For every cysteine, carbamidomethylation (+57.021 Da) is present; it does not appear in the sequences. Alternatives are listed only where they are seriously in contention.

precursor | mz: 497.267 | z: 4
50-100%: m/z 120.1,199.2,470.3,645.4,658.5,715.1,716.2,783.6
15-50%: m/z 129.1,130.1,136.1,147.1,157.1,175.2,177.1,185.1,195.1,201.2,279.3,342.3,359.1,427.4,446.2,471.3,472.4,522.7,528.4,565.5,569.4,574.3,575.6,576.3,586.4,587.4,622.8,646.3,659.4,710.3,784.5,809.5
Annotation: y6 or y12 2+ = 645.4; y7 = 716.2; b4 = 470.3; F immonium = 120.1; y1 = 175.2; y8 2+ = 427.4; y3 = 359.1; y4 = 446.2; y5 = 574.3; b5 = 569.4; b4 M+1 = 471.3; y10 2+ = 528.4; y1-H2O = 157.1; y3-NH3 = 342.3
Top hit: KLLDVQSFDSHAAQSLAR
Assignment confidence: 99%
PTMs: none
Molecular formula: C86H140N26O28
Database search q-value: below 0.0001
Organism: Escherichia coli
Neutral mass: 1985.039 Da
Order not fixed by the main ion series: K1-D4, Q6-F8, D9-S10, L16-A17

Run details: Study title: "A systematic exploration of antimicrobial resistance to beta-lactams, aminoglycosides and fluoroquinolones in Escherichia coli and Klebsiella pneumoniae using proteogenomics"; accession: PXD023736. Sample source (organism): Escherichia coli. Conditions of this sample: material: cell pellet; medium: Mueller-Hinton II broth; time: overnight culture. The proteins underwent trypsin digestion. How were the spectra acquired? On Orbitrap Fusion Lumos, using HCD. Fragment m/z values are accurate only to about 0.5.